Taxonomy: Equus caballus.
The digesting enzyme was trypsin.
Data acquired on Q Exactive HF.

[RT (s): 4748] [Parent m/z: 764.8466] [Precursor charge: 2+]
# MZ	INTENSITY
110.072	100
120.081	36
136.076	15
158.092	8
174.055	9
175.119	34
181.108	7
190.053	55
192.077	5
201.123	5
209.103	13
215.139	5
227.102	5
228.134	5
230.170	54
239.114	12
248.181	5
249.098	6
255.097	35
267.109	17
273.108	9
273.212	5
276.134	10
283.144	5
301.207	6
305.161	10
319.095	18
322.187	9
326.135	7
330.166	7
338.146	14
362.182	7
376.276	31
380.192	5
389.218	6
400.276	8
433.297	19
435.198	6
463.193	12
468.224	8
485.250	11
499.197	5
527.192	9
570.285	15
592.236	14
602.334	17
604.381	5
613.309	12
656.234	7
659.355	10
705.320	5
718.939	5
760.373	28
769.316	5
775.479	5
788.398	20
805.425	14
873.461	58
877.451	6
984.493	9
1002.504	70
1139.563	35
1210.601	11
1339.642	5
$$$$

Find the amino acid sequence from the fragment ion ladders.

Precursor m/z 764.8466 at 2+ works out to 1527.679 Da neutral mass.

y ions read from the C-terminal end; the starting point is water plus a proton (19.018):
y1 175.119: +156.101 = R
y2 322.187: +147.068 = F
y3 485.250: +163.063 = Y
y4 613.309: +128.059 = Q
y5 760.373: +147.064 = F
y6 873.461: +113.088 = L/I
y7 1002.504: +129.043 = E
y8 1139.563: +137.059 = H
y9 1210.601: +71.038 = A
y10 1339.642: +129.041 = E
Beyond the last y ion, up to the whole peptide (MH+): 189.04 = M(+15.99) with the terminal +42.01

b ladder (N-terminus first), start = proton (1.007):
b1 190.053: +189.046 = M(+15.99) with the terminal +42.01
b2 319.095: +129.042 = E
b4 527.192: +208.097 = a gap that could be A + H
b5 656.234: +129.042 = E
b6 769.316: +113.082 = L/I

The sequence assigned to this spectrum is [Acetyl]-M[Oxidation]EAHELFQYFR, and its computed mass is 1527.682 Da. Note that the steps do not separate L from I.

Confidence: high
Fragment matches:
* 175.119 = y1
* 322.187 = y2
* 485.250 = y3
* 613.309 = y4
* 760.373 = y5
* 873.461 = y6
* 1002.504 = y7
* 1139.563 = y8
* 570.285 = y8²⁺
* 1210.601 = y9
* 1339.642 = y10
* 190.053 = b1
* 319.095 = b2
* 527.192 = b4
* 656.234 = b5
* 769.316 = b6
* 158.092 = y1-NH3
* 305.161 = y2-NH3
* 468.224 = y3-NH3
* 984.493 = y7-H2O
* 255.097 = b2-CH4SO
* 326.135 = b3-CH4SO
* 463.193 = b4-CH4SO
* 592.236 = b5-CH4SO
* 705.320 = b6-CH4SO
* 499.197 = a4
* 181.108 = int. AH-CO
* 209.103 = int. AH
* 239.114 = int. HE-CO
* 249.098 = int. HE-H2O
* 267.109 = int. HE
* 276.134 = int. FQ
* 338.146 = int. EAH
* 362.182 = int. HEL-H2O
* 380.192 = int. HEL
* 389.218 = int. LFQ
* 110.072 = immonium H
* 120.081 = immonium F
* 136.076 = immonium Y